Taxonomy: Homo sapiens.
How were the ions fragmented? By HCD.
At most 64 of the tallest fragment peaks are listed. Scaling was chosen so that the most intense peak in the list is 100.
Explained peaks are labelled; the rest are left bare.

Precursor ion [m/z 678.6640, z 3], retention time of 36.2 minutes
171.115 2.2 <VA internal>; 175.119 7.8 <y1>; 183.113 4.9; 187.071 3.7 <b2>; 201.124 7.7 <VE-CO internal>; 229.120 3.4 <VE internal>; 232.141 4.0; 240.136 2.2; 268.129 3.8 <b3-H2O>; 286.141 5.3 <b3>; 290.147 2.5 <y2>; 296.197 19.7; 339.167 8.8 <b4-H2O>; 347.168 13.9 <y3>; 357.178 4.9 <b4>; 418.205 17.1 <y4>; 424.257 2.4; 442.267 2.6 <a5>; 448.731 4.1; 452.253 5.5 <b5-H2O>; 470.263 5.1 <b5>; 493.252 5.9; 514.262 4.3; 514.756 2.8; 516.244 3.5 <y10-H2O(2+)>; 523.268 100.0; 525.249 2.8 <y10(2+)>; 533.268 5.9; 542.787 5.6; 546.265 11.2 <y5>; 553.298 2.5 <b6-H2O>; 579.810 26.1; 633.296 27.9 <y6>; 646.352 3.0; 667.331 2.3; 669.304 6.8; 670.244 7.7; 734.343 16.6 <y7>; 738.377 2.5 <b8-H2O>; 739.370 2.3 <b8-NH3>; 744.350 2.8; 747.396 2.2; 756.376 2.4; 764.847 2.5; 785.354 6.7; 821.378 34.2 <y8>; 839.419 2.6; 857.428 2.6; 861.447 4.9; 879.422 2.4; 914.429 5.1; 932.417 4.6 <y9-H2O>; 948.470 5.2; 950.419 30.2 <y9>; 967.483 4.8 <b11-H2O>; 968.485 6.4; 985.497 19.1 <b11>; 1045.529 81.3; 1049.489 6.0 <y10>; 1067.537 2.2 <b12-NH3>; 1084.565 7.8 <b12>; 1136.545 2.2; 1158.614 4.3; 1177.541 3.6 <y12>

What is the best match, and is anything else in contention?
EGVALTNATGAVESTSQAGDR
Match confidence: 99%

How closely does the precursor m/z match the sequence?
The m/z calculates to 678.6627, so the error is +2.0 ppm.

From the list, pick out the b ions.
b2, b3, b4, b5, b11 and b12.